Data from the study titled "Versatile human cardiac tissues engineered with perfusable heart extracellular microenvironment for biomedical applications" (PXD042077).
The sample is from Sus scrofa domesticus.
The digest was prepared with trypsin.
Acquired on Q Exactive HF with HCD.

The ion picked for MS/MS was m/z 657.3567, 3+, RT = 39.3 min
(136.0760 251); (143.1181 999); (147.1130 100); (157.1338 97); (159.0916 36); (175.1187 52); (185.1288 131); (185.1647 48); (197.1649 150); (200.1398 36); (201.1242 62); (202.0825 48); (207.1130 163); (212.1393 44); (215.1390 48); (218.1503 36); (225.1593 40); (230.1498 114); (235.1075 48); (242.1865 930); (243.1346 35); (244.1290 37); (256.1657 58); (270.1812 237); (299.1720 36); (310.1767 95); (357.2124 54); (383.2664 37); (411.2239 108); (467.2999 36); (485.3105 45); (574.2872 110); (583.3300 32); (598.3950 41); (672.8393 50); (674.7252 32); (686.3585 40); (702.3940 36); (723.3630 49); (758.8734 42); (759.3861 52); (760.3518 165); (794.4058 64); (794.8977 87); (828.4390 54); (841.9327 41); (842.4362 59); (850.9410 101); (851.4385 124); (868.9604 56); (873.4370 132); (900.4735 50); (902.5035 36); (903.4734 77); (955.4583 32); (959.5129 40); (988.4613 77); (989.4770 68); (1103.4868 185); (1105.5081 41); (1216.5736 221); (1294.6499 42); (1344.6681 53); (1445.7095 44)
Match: (+57.02)-LVIAATKLDDIGEYTYK (prob. 0.85); else none of these (prob. 0.15)
Mods: carbamidomethylation on the N-terminus | Molecular formula: C90H144N20O29 | Monoisotopic mass: 1969.0408 Da | Mass error: +3.8 ppm | Matched intensity: 75% | Bond coverage: 15 of 16 | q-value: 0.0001 | Measured neutral mass: 1969.048 Da | Residues whose order the peaks leave open: G12-E13
Ion assignments:
136.0760  immonium Y
143.1181  a1
147.1130  y1
157.1338  int. IA-CO
185.1288  int. IA
212.1393  int. TK-H2O
230.1498  int. TK
242.1865  a2
244.1290  int. AAT
256.1657  int. IAA
270.1812  b2
310.1767  y2
357.2124  int. KLD
383.2664  b3
411.2239  y3
574.2872  y4
672.8393  y11^2+
723.3630  y12^2+
758.8734  y13^2+
760.3518  y6
794.4058  y14^2+
841.9327  y15-H2O^2+
842.4362  y15-NH3^2+
850.9410  y15^2+
851.4385  y15^2+ M+1
873.4370  y7
900.4735  y16^2+
903.4734  b16-H2O^2+
988.4613  y8
1103.4868  y9
1216.5736  y10
1344.6681  y11
1445.7095  y12